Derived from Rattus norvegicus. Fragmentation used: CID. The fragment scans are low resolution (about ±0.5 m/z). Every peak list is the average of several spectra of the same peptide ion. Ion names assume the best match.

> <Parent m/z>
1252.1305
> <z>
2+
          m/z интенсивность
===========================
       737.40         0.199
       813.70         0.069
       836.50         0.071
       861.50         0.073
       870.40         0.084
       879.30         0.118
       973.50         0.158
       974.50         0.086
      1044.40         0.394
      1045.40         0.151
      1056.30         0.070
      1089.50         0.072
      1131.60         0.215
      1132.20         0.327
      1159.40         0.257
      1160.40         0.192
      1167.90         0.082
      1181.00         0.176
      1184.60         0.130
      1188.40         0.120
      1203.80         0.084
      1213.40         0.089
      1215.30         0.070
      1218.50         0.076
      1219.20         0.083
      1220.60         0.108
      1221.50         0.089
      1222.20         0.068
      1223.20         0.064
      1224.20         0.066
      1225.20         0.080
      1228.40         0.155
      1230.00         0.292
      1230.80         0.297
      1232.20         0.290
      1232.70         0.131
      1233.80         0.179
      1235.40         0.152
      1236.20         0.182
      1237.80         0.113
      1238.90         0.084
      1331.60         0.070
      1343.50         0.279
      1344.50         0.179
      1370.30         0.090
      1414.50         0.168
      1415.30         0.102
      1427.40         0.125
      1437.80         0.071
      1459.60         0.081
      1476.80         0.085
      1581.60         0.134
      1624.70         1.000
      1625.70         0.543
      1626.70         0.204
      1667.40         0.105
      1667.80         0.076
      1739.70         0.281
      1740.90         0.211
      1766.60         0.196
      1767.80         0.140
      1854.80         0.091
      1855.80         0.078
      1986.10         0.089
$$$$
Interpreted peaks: y16-H2O²⁺ at 861.50, y16²⁺ at 870.40, b8 at 879.30, y8 at 973.50, y8 13C at 974.50, y9 at 1044.40, y9 13C at 1045.40, b10 at 1089.50, y20²⁺ at 1131.60, y10 at 1159.40, y21²⁺ at 1181.00, b12-H2O at 1213.40, y12 at 1343.50, y13 at 1414.50, y13 13C at 1415.30, b14 at 1459.60, y15 at 1624.70, y15 13C at 1625.70, b16 at 1667.80, y16 at 1739.70, b17 at 1766.60, y17 at 1854.80, y17 13C at 1855.80
Peptide candidates:
1. AAVYLMDDPLAALDAHVSQEVFK, 99%
PTMs: none; Elemental formula: C113H175N27O35S; Protein match: ATP-binding cassette sub-family C member 6 (Abcc6, O88269); Residues: 769-791